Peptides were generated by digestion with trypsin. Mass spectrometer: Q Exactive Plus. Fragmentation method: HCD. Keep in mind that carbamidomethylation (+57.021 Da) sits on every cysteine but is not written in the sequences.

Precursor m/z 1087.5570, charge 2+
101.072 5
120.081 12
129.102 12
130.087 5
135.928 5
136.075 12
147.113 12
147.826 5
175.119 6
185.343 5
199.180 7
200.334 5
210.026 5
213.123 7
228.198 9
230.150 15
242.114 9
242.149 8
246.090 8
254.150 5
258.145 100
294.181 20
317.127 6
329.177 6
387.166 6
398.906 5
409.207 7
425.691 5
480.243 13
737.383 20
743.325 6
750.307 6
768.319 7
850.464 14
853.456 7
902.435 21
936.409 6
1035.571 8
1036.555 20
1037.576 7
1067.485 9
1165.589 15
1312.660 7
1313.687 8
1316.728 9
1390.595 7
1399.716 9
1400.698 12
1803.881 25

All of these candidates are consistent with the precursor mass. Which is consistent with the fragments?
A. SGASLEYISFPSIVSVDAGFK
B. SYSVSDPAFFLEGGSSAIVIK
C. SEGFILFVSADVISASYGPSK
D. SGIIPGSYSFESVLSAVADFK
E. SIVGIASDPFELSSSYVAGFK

D
Ion types: b and y; matched: 2 for A, 1 for B, 1 for C, 13 for D and 2 for E.

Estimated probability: 99%
Peak annotations: 258.145 -> b3, 1803.881 -> y17, 902.435 -> y17(2+), 737.383 -> y7, 1036.555 -> y10, 294.181 -> y2, 230.150 -> a3, 1165.589 -> y11, 850.464 -> y8, 480.243 -> y4, 129.102 -> y1-H2O, 136.075 -> Imm-Y, 147.113 -> y1, 120.081 -> Imm-F, 1399.716 -> y13, 242.114 -> internal PGS, 242.149 -> internal AVA, 409.207 -> y3, 1312.660 -> y12, 130.087 -> y1-NH3